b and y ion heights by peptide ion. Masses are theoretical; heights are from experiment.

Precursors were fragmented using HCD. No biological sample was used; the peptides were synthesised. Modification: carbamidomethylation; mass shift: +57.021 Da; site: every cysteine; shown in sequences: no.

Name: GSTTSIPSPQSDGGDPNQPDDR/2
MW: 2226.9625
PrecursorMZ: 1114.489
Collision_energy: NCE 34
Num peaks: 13
175.119 15 y1
290.146 22 y2
502.226 25 y4
630.284 3 y5
749.314 17 y14 2+
841.380 100 y7
897.898 3 y17 2+
1070.450 21 y10
1185.477 4 y11
1272.509 11 y12
1497.620 15 y14
1584.652 3 y15
1681.705 49 y16

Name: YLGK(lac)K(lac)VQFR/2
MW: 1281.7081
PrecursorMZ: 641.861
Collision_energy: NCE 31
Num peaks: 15
175.119 53 y1
277.155 27 b2
322.187 13 y2
367.708 1 b5 2+
375.219 4 y5 2+
450.246 15 y3
475.277 4 y6 2+
503.788 8 y7 2+
549.314 36 y4
560.330 29 y8 2+
749.430 42 y5
949.547 14 y6
1006.568 100 y7
1108.604 1 b8
1119.652 8 y8

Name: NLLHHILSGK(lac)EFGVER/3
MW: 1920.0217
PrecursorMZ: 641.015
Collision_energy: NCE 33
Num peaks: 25
175.119 79 y1
228.134 31 b2
304.162 18 y2
304.164 18 y5 2+
341.218 9 b3
403.230 16 y3
421.256 11 b7 2+
460.251 71 y4
464.772 9 b8 2+
478.277 15 b4
593.341 15 b10 2+
607.320 100 y5
615.336 62 b5
722.383 24 y12 2+
728.420 39 b6
731.396 12 b12 2+
736.362 91 y6
790.913 10 y13 2+
841.504 17 b7
936.479 11 y7
993.500 42 y8
1080.532 61 y9
1193.616 41 y10
1306.700 24 y11
1443.759 13 y12

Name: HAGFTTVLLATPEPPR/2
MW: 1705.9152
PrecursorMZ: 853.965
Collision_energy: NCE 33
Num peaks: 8
175.119 69 y1
209.103 100 b2
369.224 49 y3
413.193 10 b4
767.405 12 y7
827.441 15 b8
880.489 19 y8
993.573 22 y9

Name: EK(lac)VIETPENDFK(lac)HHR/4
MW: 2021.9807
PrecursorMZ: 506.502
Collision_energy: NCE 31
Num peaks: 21
175.119 63 y1
225.122 5 y3 2+
330.166 28 b2
398.714 28 y5 2+
417.867 53 y9 3+
429.234 49 b3
449.237 41 y3
451.550 2 y10 3+
456.228 2 y6 2+
513.249 34 y7 2+
542.318 25 b4
577.771 26 y8 2+
626.297 100 y9 2+
649.353 10 y4
671.361 20 b5
676.821 9 y10 2+
772.409 7 b6
796.421 10 y5
856.412 2 b13 2+
1025.491 10 y7
1154.534 4 y8

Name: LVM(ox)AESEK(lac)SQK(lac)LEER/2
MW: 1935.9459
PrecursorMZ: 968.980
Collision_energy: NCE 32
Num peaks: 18
175.119 36 y1
213.160 26 b2
304.162 16 y2
360.195 40 b3
431.232 12 b4
433.204 36 y3
546.288 100 y4
560.275 12 b5
746.404 25 y5
776.349 9 b7
874.463 21 y6
961.495 46 y7
976.466 9 b8
1161.611 16 y8
1290.654 4 y9
1377.686 14 y10
1391.672 4 b11
1506.728 12 y11

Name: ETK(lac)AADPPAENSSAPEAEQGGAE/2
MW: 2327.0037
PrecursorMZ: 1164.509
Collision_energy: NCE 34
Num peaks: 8
148.060 16 y1
219.098 22 y2
431.214 18 b3
461.199 26 y5
887.374 100 y9
958.411 18 y10
1441.644 18 b14
1640.703 24 y17

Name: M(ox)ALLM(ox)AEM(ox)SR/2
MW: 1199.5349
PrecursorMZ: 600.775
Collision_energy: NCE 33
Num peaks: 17
175.119 23 y1
219.080 87 b2
262.151 6 y2
332.164 100 b3
378.654 6 y6 2+
409.186 13 y3
435.196 6 y7 2+
445.248 6 b4
491.738 2 y8 2+
527.257 2 y9 2+
538.229 15 y4
592.283 2 b5
609.266 49 y5
756.302 55 y6
869.386 53 y7
982.470 20 y8
1053.507 5 y9

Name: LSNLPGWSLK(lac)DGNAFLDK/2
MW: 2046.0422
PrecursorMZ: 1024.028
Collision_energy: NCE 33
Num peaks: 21
147.113 20 y1
201.123 15 b2
262.140 32 y2
315.166 100 b3
375.224 22 y3
428.250 17 b4
522.292 26 y4
525.303 6 b5
593.329 9 y5
707.372 12 y6
733.370 4 y12 2+
764.394 48 y7
768.404 5 b7
810.407 32 y14 2+
879.421 38 y8
1079.537 42 y9
1192.621 24 y10
1279.653 54 y11
1465.732 8 y12
1522.754 21 y13
1619.806 74 y14

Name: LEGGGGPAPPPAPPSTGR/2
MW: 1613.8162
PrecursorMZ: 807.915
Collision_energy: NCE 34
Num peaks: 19
175.119 6 y1
243.134 2 b2
333.188 3 y3
440.238 13 y9 2+
488.764 29 y10 2+
517.273 3 y5
614.326 35 y6
639.310 8 b8
685.363 4 y7
736.362 2 b9
782.416 19 y8
879.468 27 y9
976.521 100 y10
1001.505 2 b12
1047.558 5 y11
1144.611 16 y12
1201.632 3 y13
1258.654 3 y14
1372.697 4 y16

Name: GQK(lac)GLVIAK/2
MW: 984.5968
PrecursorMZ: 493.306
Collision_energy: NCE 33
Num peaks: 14
147.113 62 y1
186.087 47 b2
218.150 65 y2
331.234 51 y3
386.203 24 b3
400.766 14 y7 2+
430.302 22 y4
443.225 3 b4
464.795 2 y8 2+
543.386 10 y5
556.309 5 b5
600.408 100 y6
655.377 5 b6
800.524 88 y7

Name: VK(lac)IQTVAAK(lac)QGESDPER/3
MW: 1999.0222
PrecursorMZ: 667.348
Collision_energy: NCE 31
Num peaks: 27
175.119 36 y1
300.192 41 b2
304.162 1 y2
321.695 1 b5 2+
371.229 18 b6 2+
401.214 100 y3
406.747 3 b7 2+
413.276 14 b3
442.266 17 b8 2+
516.241 8 y4
541.334 9 b4
542.324 3 b9 2+
559.260 14 y9 2+
603.273 42 y5
642.382 21 b5
730.355 2 y13 2+
732.316 17 y6
741.451 20 b6
789.337 96 y7
812.488 8 b7
883.525 12 b8
917.396 45 y8
950.984 2 y16 2+
1117.512 18 y9
1188.549 16 y10
1259.586 5 y11
1358.655 3 y12

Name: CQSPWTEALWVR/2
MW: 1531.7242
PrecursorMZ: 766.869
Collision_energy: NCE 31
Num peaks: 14
175.119 32 y1
289.096 46 b2
376.129 46 b3
460.267 14 y3
573.351 6 y4
579.309 11 y9 2+
644.388 16 y5
686.854 5 y11 2+
773.430 4 y6
874.478 24 y7
1060.557 21 y8
1157.610 100 y9
1244.642 66 y10
1372.701 6 y11

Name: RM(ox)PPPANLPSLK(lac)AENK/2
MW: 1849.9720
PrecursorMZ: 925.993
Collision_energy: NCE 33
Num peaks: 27
147.113 37 y1
261.156 100 y2
304.144 72 b2
390.198 44 y3
401.197 16 b3
447.237 34 b8 2+
461.235 79 y4
539.279 8 b10 2+
593.327 7 y10 2+
661.352 48 y5
695.879 19 b12 2+
731.398 18 b13 2+
774.425 19 y14 2+
774.436 19 y6
780.382 47 b7
795.919 7 b14 2+
861.468 12 y7
893.466 90 b8
958.520 90 y8
1071.604 17 y9
1077.551 18 b10
1190.635 43 b11
1390.751 29 b12
1450.790 21 y13
1461.788 19 b13
1547.843 43 y14
1590.831 24 b14